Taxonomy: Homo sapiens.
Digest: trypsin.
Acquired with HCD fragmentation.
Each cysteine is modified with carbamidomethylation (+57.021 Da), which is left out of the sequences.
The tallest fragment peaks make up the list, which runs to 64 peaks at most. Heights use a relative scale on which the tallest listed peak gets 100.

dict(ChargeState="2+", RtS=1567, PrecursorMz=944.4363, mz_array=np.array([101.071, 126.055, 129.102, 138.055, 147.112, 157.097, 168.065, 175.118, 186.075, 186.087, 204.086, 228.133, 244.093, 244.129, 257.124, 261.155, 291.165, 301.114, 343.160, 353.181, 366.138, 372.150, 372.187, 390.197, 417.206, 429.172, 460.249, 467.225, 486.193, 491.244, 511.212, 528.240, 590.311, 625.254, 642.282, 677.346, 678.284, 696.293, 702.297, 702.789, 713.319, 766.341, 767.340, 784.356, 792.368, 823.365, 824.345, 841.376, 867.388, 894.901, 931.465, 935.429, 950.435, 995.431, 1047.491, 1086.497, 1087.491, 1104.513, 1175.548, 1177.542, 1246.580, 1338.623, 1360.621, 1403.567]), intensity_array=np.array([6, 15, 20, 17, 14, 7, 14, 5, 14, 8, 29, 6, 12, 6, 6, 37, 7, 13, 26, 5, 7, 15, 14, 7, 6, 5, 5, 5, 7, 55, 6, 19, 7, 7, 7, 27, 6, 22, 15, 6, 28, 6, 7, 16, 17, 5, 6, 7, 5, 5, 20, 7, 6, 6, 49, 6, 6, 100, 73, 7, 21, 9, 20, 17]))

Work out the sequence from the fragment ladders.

Precursor neutral mass is 1886.858 Da (m/z 944.4363, charge state 2+).

The y series goes from the C-terminus, and its starting value is water plus a proton (19.018):
y1 147.112: +128.094 = K
y2 261.155: +114.043 = N
y3 390.197: +129.042 = E
y4 491.244: +101.047 = T
y5 590.311: +99.067 = V
y6 677.346: +87.035 = S
y7 792.368: +115.022 = D
y9 950.435: +158.067 = a gap that fits A + S, or G + T (order open)
y10 1047.491: +97.056 = P
y11 1104.513: +57.022 = G
y12 1175.548: +71.035 = A
y13 1246.580: +71.032 = A
y14 1360.621: +114.041 = N
Beyond the last y ion, up to the whole peptide (MH+): 527.24 = an unresolved gap

b ladder, starting at 1.007 for a proton, read from the N-terminus:
b? 157.097: +156.090 = a gap that fits R, or G + V (order open)
b? 228.133: +71.036 = A
b? 343.160: +115.027 = a mass that would fit D
b? 528.240: +185.080 = a gap that fits A + N, or G + Q (order open)
b? 642.282: +114.042 = N
b? 713.319: +71.037 = A
b? 784.356: +71.037 = A
b? 841.376: +57.020 = G

From these steps alone: [156.090]A[115.027][185.080]NAAGP[158.067]DSVTENK.

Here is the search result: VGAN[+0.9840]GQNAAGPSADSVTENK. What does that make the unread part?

156.090 = VG (calculated 156.090)
115.027 = N[+0.9840] (calculated 115.027)
185.080 = GQ (calculated 185.080)
158.067 = SA (calculated 158.069)
Peptide mass: 1886.861 Da (calculated).

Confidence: very strong
Fragment ions: 147.112 -> y1; 261.155 -> y2; 390.197 -> y3; 491.244 -> y4; 590.311 -> y5; 677.346 -> y6; 792.368 -> y7; 950.435 -> y9; 1047.491 -> y10; 1104.513 -> y11; 1175.548 -> y12; 1246.580 -> y13; 1360.621 -> y14; 894.901 -> y19++; 157.097 -> b2; 228.133 -> b3; 343.160 -> b4; 528.240 -> b6; 642.282 -> b7; 713.319 -> b8; 784.356 -> b9; 841.376 -> b10; 244.129 -> y2-NH3; 372.187 -> y3-H2O; 1086.497 -> y11-H2O; 1087.491 -> y11-NH3; 511.212 -> b6-NH3; 625.254 -> b7-NH3; 696.293 -> b8-NH3; 766.341 -> b9-H2O; 823.365 -> b10-H2O; 824.345 -> b10-NH3; 129.102 -> a2; 935.429 -> prec-H2O++; 186.087 -> internal GQ; 244.093 -> internal EN; 257.124 -> internal NAA; 301.114 -> internal N[+0.9840]GQ; 372.150 -> internal AN[+0.9840]GQ; 101.071 -> immonium Q